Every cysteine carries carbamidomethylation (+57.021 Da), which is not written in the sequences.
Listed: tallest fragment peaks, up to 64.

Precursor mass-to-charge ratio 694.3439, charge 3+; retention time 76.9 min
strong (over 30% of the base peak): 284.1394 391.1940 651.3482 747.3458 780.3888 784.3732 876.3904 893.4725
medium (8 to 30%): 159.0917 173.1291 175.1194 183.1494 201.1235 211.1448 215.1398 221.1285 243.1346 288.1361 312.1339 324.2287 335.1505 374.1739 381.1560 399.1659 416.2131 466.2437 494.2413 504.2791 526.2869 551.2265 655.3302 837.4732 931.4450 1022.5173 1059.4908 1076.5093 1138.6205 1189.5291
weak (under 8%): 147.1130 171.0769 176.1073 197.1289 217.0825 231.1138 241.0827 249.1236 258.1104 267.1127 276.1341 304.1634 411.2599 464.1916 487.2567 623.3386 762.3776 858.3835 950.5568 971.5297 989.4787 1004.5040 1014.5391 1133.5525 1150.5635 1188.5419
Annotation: 175.1194 = y1, 304.1634 = y2, 391.1940 = y3, 504.2791 = y4, 651.3482 = y5, 780.3888 = y6, 893.4725 = y7, 1022.5173 = y8, 1150.5635 = y9, 211.1448 = b2, 324.2287 = b3, 411.2599 = b4, 526.2869 = b5, 655.3302 = b6, 784.3732 = b7, 931.4450 = b8, 1059.4908 = b9, 1188.5419 = b10, 487.2567 = y4-NH3, 762.3776 = y6-H2O, 1004.5040 = y8-H2O, 1133.5525 = y9-NH3, 183.1494 = a2, 173.1291 = int LS-CO, 201.1235 = int LS, 215.1398 = int EL-CO, 217.0825 = int SE, 243.1346 = int EL, 258.1104 = int QE, 276.1341 = int FQ
Best match: PILSDEEFQELEFLSER
Confidence in the match: high, 99%
Mods: none
Chemical formula: C93H141N21O33
Monoisotopic mass: 2080.0001 Da
Precursor mass error: +4.7 ppm
Matched intensity: 52%
Bonds covered: 15 of 16
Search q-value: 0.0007
Residues the ladder does not order: P1-I2

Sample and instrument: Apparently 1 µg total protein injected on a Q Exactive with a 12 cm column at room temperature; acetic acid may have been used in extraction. Protein digestion was performed with trypsin. Peptides were fragmented with HCD.